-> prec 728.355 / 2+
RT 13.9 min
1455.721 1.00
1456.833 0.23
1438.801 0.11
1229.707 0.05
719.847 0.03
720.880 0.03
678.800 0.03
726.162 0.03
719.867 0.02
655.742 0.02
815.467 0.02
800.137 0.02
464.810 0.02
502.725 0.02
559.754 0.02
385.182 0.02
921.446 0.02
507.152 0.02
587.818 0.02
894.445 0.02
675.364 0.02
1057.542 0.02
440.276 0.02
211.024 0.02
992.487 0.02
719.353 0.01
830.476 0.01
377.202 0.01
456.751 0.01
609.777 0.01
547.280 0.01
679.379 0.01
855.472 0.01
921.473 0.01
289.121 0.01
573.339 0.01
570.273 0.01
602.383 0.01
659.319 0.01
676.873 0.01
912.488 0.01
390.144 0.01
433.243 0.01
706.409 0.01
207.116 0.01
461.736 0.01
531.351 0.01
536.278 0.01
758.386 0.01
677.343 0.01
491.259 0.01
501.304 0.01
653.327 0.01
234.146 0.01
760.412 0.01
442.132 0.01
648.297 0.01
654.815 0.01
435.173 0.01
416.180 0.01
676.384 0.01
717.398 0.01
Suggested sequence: RSGDATAVYASTEK
Probability: 0.90
Modified residues: none
Bonds covered: 5 of 13
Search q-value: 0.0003
Measured neutral mass: 1454.695 Da
Order not shown by the fragments: R1-A7, T12-K14
Annotated peaks: 1455.721 -> prec; 719.847 -> prec-NH3^2; 921.446 -> b9; 992.487 -> b10; 719.353 -> prec-H2O^2; 377.202 -> y3; 570.273 -> b6-H2O; 659.319 -> b7; 758.386 -> b8

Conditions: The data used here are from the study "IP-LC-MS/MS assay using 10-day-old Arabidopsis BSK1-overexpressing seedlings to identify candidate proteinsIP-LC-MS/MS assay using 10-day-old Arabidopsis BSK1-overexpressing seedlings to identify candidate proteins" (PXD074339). Sample: Arabidopsis thaliana. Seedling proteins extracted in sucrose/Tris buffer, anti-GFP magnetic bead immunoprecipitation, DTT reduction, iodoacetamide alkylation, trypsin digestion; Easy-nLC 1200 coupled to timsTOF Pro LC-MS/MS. The sample was digested using trypsin. Instrument: timsTOF Pro (fragmentation by CID).